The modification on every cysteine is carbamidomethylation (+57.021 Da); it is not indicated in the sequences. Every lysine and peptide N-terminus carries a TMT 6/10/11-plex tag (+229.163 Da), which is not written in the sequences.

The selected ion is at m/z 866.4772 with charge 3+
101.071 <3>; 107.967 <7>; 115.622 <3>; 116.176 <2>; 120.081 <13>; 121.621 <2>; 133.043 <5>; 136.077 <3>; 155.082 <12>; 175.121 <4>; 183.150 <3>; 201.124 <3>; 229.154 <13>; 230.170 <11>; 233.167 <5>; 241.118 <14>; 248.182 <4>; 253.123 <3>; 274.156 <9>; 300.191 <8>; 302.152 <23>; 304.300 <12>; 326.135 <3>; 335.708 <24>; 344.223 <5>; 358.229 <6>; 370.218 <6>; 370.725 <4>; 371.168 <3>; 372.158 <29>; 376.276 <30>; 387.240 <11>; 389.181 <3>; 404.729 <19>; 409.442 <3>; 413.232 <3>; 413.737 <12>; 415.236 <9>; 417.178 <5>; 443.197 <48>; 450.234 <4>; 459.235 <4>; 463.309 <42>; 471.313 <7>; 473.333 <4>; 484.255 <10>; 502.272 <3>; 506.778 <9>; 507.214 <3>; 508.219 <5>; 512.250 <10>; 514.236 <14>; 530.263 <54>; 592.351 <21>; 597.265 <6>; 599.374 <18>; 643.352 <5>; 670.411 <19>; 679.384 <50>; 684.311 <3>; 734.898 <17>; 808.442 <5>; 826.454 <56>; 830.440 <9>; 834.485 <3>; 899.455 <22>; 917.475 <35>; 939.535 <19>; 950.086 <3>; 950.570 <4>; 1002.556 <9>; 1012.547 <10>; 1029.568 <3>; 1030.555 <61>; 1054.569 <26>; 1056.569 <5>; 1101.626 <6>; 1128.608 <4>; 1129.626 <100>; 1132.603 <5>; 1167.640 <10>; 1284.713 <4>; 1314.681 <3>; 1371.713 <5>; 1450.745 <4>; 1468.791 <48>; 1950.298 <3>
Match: QLQACSLVPGFIDIFSESK (prob. 99%)
Modified residues: only the fixed ones
Molecular formula: C112[13C]8H191N25[15N]2O34S
Error: +4.7 ppm
Cleavages seen: 16 of 18
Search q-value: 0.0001
Annotation: imm(Q) 101.071, imm(F) 120.081, imm(C(cam)) 133.043, internal PG 155.082, internal SL 201.124, tag ion 230.170, internal SLV 300.191, internal PGF 302.152, b1 358.229, y1 376.276, y5-H2O 2+ 404.729, internal PGFI 415.236, y2 463.309, b2 471.313, internal PGFID 530.263, y3 592.351, b3 599.374, b4 670.411, y4 679.384, y11 2+ 734.898, y5-H2O 808.442, y5 826.454, b5 830.440, b6-H2O 899.455, b6 917.475, y6 939.535, a7 1002.556, b7-H2O 1012.547, b7 1030.555, y7 1054.569, a8 1101.626, b8 1129.626, y8 1167.640, y11 1468.791

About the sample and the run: The sample is from Rattus norvegicus. Conditions of this sample: material: adenohypophysis; multiplexed conditions: negative control and GnRH (gonadorelin) treated. The proteins were cleaved with trypsin. MS/MS on Q Exactive HF, fragmentation by HCD.